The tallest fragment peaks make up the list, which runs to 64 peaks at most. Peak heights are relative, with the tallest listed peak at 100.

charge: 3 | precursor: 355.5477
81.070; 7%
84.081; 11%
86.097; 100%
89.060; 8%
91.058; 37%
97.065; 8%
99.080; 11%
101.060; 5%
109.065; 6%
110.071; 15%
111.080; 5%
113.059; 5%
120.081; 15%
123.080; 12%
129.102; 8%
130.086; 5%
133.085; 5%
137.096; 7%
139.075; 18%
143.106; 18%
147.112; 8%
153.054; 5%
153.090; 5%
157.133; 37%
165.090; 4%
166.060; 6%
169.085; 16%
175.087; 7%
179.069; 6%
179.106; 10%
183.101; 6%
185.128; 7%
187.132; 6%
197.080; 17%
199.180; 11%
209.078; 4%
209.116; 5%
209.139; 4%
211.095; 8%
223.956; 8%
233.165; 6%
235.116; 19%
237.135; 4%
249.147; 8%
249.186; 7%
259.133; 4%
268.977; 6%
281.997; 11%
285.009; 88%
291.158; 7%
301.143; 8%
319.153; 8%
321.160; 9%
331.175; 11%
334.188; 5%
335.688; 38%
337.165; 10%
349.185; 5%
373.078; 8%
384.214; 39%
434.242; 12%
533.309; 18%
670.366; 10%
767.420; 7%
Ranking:
1) ALLPHVLC[+71.0371]K, very likely, 90%
Calculated monoisotopic mass: 1063.6212 Da; Mass error: +0.0 ppm; Bond coverage: 7 of 8; Protein: Heterogeneous nuclear ribonucleoprotein U-like protein 2 (Hnrnpul2, Q00PI9); Taxon: Mus musculus; Measured neutral mass: 1063.621 Da
Fragment ions:
| m/z | ion |
|---|---|
| 86.097 | Imm-L/I |
| 384.214 | y6++ |
| 335.688 | y5++ |
| 157.133 | a2 |
| 533.309 | y4 |
| 110.071 | Imm-H |
| 434.242 | y3 |
| 84.081 | Imm-K-NH3 |
| 670.366 | y5 |
| 321.160 | y2 |
| 147.112 | y1 |
| 129.102 | y1-H2O |
| 185.128 | b2 |
| 767.420 | y6 |
| 334.188 | internal-PHV |
| 130.086 | y1-NH3 |

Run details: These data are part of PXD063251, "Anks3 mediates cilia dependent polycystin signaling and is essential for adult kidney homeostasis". Taxonomy: Mus musculus. Sample details: strain: Pkd1 flox/flox; Pax8rtTA; TetOCre; material: primary kidney cell culture; extract: anti-Anks3 immunoprecipitate, 75 kDa gel band. Peptides were produced with trypsin as the protease. Run on Q Exactive Plus.